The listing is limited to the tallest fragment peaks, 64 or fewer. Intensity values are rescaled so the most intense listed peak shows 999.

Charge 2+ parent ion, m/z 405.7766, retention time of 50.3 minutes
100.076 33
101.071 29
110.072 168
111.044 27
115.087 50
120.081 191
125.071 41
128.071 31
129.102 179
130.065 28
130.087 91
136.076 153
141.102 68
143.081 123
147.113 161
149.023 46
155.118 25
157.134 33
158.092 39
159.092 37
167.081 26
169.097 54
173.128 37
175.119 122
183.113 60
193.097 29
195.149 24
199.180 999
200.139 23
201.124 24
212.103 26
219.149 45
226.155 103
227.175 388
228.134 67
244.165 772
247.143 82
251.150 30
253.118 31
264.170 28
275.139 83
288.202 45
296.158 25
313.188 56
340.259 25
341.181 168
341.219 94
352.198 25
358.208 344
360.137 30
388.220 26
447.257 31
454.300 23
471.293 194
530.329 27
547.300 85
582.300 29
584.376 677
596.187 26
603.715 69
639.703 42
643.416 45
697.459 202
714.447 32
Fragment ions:
m/z 129.102: y1-H2O
m/z 130.087: y1-NH3
m/z 147.113: y1
m/z 199.180: a2
m/z 200.139: int(LN-CO)
m/z 226.155: y2-H2O
m/z 227.175: b2
m/z 228.134: int(LN)
m/z 244.165: y2
m/z 340.259: b3
m/z 341.219: int(LLN)
m/z 454.300: b4
m/z 471.293: y4
m/z 584.376: y5
m/z 697.459: y6
Best match: LLLNIPK [0.50]; else LILNIPK [0.50]
Leucine and isoleucine cannot be told apart here.

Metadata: The sample material stems from Drosophila melanogaster. Digestion enzyme: trypsin. Fragmentation: HCD; instrument: Q Exactive.